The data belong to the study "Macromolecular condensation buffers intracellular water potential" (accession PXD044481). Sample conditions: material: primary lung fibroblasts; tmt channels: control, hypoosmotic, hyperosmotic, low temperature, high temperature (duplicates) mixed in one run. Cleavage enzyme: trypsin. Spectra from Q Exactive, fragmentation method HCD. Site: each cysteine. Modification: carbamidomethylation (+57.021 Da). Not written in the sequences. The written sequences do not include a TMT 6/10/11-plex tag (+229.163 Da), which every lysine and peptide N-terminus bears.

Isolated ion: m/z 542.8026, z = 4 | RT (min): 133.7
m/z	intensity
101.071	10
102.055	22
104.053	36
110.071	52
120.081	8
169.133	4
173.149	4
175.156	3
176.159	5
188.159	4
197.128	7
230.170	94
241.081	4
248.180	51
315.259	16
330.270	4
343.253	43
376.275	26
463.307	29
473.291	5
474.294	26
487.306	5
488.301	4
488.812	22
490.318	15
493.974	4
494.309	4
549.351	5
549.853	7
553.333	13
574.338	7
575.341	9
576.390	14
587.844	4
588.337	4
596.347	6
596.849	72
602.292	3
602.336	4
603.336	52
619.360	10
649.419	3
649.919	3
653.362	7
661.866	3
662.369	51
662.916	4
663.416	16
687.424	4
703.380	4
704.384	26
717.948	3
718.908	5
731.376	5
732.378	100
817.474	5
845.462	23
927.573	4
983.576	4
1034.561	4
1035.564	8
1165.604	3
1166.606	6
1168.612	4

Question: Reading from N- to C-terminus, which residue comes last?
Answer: The residue is lysine (K).

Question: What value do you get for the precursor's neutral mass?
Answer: In daltons, 2167.181, from (m/z − 1.00728) × 4.

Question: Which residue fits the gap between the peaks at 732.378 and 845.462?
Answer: The gap comes to 113.084. The residue that fits is leucine or isoleucine (L/I), residue mass 113.084.

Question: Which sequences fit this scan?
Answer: LMEEIMSEKENK
Confidence: 99%

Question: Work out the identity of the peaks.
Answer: 102.055 (imm(E)), 104.053 (imm(M)), 230.170 (whole tag), 315.259 (a1), 343.253 (b1), 376.275 (y1), 473.291 (y2-NH3), 474.294 (b2), 487.306 (internal-EK), 488.812 (y4++), 490.318 (y2), 553.333 (y5++), 574.338 (internal-SEK), 575.341 (a3), 587.844 (y6-H2O++), 588.337 (y6-NH3++), 596.849 (y6++), 602.336 (y3-NH3), 603.336 (b3), 619.360 (y3), 653.362 (y7-H2O++), 662.369 (y7++), 703.380 (internal-SEKE), 704.384 (a4), 718.908 (y8++), 732.378 (b4), 845.462 (b5)

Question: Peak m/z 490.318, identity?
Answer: Peak m/z 490.318 -> y2: the last 2 residues (NK), charge 1+.

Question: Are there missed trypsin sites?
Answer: Missed cleavages: 1; C-terminal to K9.

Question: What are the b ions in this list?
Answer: b1, b2, b3, b4 and b5.

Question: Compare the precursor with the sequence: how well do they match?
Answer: The calculated m/z equals 542.8032; accordingly, the error equals -1.1 ppm.